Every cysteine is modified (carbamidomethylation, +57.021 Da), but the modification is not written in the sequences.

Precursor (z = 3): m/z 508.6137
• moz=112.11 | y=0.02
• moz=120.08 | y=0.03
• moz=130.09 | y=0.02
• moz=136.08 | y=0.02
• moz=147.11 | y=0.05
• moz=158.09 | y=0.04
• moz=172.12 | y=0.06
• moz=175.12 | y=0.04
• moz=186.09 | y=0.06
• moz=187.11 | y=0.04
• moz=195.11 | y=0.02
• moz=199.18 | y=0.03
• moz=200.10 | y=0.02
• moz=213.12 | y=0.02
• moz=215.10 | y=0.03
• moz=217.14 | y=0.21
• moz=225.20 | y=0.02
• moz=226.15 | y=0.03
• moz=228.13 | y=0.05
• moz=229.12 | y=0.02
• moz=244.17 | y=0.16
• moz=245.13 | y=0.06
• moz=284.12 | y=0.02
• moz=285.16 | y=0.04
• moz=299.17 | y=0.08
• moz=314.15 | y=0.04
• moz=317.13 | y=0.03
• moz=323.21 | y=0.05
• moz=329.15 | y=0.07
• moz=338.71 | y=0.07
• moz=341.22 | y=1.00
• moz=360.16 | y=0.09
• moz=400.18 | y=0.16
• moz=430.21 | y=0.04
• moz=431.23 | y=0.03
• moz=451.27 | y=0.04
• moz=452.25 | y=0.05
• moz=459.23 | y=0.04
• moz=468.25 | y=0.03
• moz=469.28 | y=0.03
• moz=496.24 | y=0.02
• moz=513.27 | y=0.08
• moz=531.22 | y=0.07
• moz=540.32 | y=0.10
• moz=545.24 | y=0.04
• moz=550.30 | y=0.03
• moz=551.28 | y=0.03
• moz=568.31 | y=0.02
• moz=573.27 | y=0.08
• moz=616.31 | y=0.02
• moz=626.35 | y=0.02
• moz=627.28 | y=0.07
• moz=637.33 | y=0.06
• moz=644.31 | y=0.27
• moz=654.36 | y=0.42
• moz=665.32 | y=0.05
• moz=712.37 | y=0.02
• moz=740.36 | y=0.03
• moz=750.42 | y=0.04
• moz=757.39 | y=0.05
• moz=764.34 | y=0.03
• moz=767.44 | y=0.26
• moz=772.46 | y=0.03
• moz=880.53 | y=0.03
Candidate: MIDVNALINAQPPK
ID confidence: 0.99
Chemical formula: C67H114N18O20S
Calculated monoisotopic mass: 1522.8177 Da
Intensity explained: 82%
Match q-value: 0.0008
From protein: Slr0147 protein (slr0147, P74446)
Organism: Synechocystis sp.
Observed mass: 1522.819 Da
Residues whose order the peaks leave open: M1-I2
Peak labels: {"y1-NH3": 130.09, "y1": 147.11, "internal-NA-CO": 158.09, "internal-NA": 186.09, "internal-DV-CO": 187.11, "internal-PP": 195.11, "internal-AQ": 200.10, "internal-DV": 215.10, "a2": 217.14, "y2-H2O": 226.15, "internal-IN": 228.13, "internal-ID": 229.12, "y2": 244.17, "b2": 245.13, "internal-VNA": 285.16, "internal-NAL": 299.17, "internal-NAQ": 314.15, "y3-H2O": 323.21, "internal-DVN": 329.15, "y3": 341.22, "b3": 360.16, "internal-DVNA": 400.18, "a4": 431.23, "y4-H2O": 451.27, "y4-NH3": 452.25, "b4": 459.23, "y4": 469.28, "y5": 540.32, "b5": 573.27, "a6": 616.31, "b6-NH3": 627.28, "y6-NH3": 637.33, "b6": 644.31, "y6": 654.36, "b7-NH3": 740.36, "y7-NH3": 750.42, "b7": 757.39, "y7": 767.44, "y8": 880.53}

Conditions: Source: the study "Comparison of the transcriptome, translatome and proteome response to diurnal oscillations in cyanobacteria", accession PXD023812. The specimen is from Synechocystis sp. PCC 6803 substr. GT-I. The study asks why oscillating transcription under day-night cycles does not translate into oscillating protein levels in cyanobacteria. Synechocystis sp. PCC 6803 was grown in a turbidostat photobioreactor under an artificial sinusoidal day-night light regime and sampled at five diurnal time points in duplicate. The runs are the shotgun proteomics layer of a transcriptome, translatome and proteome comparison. Recorded for this sample: strain: PCC 6803 substrain GT-I; material: cells; medium: BG-11; setting: turbidostat photobioreactor, artificial day-night light regime, 7% CO2. The protein sample was treated with trypsin for digestion. Fragmentation by HCD; spectra measured on Q Exactive HF.